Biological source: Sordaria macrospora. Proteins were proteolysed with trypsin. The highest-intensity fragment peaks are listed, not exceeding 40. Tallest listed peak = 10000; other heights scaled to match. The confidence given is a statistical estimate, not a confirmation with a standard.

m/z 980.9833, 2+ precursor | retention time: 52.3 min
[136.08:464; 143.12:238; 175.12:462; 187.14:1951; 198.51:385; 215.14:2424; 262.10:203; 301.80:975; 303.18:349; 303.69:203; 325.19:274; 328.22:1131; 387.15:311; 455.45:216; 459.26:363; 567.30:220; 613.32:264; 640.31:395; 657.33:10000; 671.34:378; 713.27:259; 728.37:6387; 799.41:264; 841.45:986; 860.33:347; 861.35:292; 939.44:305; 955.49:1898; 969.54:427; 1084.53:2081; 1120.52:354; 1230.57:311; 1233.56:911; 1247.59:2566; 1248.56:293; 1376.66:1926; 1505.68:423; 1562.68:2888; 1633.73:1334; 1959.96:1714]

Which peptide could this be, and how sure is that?
TLLAGEEYENIAPEQQR
Probability: 99%

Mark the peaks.
136.08 Imm-Y, 175.12 y1, 187.14 a2, 215.14 b2, 303.18 y2, 328.22 b3, 387.15 int AGEE, 567.30 b6-H2O, 640.31 y5-NH3, 657.33 y5, 728.37 y6, 841.45 y7, 955.49 y8, 1084.53 y9, 1120.52 b10, 1230.57 y10-NH3, 1247.59 y10, 1505.68 y12, 1633.73 y14

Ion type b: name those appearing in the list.
b2, b3 and b10.

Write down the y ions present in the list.
y1, y2, y5, y6, y7, y8, y9, y10, y12 and y14.